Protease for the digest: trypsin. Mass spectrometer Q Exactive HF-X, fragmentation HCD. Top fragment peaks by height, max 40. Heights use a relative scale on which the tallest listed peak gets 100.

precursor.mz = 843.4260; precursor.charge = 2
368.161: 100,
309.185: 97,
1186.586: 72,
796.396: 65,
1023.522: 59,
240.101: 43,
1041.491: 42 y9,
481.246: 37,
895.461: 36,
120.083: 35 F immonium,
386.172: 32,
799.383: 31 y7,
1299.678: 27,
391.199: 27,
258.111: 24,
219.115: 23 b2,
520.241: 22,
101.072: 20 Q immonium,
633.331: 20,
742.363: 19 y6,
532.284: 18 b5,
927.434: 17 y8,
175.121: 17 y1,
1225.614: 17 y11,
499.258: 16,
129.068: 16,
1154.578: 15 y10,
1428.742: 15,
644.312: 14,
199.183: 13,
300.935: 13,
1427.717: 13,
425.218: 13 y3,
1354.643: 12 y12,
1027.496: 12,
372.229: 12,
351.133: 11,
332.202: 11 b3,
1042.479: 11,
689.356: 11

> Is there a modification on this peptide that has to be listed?
No, none.

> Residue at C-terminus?
That is arginine (R).

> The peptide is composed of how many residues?
The peptide is 15 residues long.

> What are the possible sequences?
AFIEAINQGPGYYSR, very high
Probable co-eluting peptide: EQQLYQVYIESER (2+, m/z 842.91): b2 (258.111); b3 (386.172); y3 (391.199); b4 (499.258); y4 (520.241); y5 (633.331); y6 (796.396); y7 (895.461); y8 (1023.522); y9 (1186.586); y10 (1299.678)